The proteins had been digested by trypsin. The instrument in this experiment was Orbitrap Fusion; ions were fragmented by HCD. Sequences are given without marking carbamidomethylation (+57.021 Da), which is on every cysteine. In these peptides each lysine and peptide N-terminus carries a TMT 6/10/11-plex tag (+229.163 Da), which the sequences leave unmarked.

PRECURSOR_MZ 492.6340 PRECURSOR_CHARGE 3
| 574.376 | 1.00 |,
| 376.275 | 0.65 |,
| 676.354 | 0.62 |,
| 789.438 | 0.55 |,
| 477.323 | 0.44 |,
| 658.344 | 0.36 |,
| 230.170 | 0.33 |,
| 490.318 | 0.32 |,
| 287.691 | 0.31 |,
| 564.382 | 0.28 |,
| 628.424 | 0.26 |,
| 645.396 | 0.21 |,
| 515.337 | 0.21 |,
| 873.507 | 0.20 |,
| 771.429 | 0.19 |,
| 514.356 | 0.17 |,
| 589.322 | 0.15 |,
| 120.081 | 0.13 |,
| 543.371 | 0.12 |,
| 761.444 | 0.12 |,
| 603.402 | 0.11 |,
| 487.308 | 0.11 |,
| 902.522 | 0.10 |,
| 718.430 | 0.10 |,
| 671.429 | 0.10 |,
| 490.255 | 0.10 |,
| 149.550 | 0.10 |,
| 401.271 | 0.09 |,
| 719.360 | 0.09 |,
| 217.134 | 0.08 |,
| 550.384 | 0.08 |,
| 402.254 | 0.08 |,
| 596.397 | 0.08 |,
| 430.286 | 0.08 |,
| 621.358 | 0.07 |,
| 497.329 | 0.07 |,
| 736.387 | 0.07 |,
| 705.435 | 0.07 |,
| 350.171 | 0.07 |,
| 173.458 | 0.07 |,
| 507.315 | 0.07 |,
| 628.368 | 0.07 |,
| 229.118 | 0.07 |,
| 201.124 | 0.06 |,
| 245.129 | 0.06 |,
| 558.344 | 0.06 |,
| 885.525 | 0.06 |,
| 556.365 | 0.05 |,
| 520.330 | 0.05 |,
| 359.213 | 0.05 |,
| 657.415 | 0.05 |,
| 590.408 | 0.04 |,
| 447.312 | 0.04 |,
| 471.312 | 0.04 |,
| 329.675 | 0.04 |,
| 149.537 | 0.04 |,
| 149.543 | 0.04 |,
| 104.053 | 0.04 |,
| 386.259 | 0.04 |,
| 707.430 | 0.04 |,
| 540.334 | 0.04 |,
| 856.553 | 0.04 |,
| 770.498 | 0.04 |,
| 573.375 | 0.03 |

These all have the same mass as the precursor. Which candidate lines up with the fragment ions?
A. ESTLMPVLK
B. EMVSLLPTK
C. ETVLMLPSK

Option B: EMVSLLPTK. Count the b and y ions that match: 2 for A, 10 for B and 2 for C.

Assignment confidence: 99%
Peak identities:
y1	376.275
y2	477.323
y3	574.376
y3^2	287.691
b1	359.213
b2	490.255
b3	589.322
b4	676.354
b5	789.438
b6	902.522
y3-H2O	556.365
b4-H2O	658.344
b5-H2O	771.429
a5	761.444
internal-SL	201.124
imm M	104.053
whole tag	230.170